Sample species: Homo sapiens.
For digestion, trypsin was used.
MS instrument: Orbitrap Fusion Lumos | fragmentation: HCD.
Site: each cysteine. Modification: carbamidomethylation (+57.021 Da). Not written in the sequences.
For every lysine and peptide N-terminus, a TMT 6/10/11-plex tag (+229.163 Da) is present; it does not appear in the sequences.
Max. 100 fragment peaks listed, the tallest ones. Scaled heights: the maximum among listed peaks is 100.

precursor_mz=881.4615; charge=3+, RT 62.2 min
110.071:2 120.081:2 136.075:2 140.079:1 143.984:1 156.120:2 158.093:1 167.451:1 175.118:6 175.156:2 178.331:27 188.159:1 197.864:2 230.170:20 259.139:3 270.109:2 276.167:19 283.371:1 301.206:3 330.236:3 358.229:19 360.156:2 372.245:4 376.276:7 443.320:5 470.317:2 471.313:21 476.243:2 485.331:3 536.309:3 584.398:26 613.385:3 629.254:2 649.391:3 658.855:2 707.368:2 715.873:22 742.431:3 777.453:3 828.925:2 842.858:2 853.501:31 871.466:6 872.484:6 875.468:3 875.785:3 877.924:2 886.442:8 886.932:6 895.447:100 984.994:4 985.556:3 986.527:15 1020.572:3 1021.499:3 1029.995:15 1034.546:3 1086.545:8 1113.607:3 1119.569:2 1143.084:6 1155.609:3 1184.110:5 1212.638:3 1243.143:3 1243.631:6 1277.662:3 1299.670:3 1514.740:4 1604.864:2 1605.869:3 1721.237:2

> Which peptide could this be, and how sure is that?
QILPGDPFDNSSRPSQVVAETR 99%

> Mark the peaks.
120.081 (Imm-F), 158.093 (y1-NH3), 175.118 (y1), 230.170 (intact tag), 259.139 (y2-NH3), 270.109 (PGD internal), 276.167 (y2), 330.236 (a1), 358.229 (b1), 360.156 (DPF internal), 443.320 (a2), 471.313 (b2), 476.243 (y4), 584.398 (b3), 629.254 (PGDPFD internal), 658.855 (y12^2), 707.368 (y13-NH3^2), 715.873 (y13^2), 828.925 (b13^2), 853.501 (b6), 871.466 (y8-H2O), 875.468 (prec-H2O^3), 875.785 (prec-NH3^3), 886.442 (y16-H2O^2), 886.932 (y16-NH3^2), 895.447 (y16^2), 984.994 (b16^2), 986.527 (y9), 1021.499 (y19-NH3^2), 1029.995 (y19^2), 1034.546 (b17^2), 1086.545 (y20^2), 1143.084 (y21^2), 1184.110 (b20^2), 1212.638 (b9), 1299.670 (y12-NH3)

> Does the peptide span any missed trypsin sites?
Count: 0.